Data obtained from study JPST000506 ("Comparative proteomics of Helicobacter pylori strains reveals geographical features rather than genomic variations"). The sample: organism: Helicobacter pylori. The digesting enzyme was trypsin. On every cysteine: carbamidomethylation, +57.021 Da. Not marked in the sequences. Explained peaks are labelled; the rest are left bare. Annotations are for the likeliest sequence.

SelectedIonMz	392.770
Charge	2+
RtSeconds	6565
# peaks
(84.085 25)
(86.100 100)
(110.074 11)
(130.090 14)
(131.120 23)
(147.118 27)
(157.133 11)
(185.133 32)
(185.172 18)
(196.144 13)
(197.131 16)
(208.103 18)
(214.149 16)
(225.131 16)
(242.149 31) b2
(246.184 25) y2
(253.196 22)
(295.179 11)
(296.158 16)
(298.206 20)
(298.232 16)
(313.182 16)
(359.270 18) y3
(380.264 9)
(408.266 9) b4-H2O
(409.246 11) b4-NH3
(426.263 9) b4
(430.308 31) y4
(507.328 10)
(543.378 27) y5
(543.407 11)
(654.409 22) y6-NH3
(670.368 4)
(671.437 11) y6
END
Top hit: IQIALVK
Reliability: almost certain
Modified residues: none | Chemical formula: C37H69N9O9 | Bond coverage: 5 of 6 | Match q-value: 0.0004 | Observed mass: 783.525 Da